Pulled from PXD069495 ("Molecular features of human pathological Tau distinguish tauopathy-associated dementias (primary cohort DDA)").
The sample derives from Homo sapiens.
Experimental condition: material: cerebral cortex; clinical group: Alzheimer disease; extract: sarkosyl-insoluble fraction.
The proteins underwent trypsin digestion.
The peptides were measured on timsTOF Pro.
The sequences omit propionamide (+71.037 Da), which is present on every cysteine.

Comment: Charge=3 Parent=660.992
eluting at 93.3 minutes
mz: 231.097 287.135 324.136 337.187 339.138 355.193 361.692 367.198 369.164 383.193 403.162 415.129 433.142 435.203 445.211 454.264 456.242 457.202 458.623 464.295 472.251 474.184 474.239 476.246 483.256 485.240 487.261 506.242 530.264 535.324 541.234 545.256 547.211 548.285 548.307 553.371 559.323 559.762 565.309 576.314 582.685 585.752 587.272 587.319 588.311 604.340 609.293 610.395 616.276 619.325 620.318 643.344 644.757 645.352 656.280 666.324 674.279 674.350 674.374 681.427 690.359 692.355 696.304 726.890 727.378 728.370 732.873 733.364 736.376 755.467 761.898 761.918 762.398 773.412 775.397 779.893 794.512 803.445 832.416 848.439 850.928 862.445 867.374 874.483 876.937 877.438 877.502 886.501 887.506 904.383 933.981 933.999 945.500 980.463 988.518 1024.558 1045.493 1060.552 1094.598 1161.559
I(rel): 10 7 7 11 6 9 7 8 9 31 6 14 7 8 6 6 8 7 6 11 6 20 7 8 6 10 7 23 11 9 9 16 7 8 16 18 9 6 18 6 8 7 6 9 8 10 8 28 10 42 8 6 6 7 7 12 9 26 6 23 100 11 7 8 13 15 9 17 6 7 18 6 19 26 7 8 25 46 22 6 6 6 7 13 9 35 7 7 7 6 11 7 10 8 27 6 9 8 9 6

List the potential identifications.
EECLQFTANALALAMER
Reliability: almost certain, 99%

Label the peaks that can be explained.
ion	m/z
a2	231.097
y2-NH3	287.135
b3-H2O	415.129
b3	433.142
y3	435.203
internal LAME	445.211
y4	506.242
y5	619.325
b5-H2O	656.280
b5	674.279
y6	690.359
y7	803.445
y8	874.483
b7-H2O	904.383
y9	988.518
Probably mixed in: ILTEAEIDAHLVALAERD, 3+, precursor 660.35. Ions: y6 674.350, y7 773.412, y8 886.501, y10 1094.598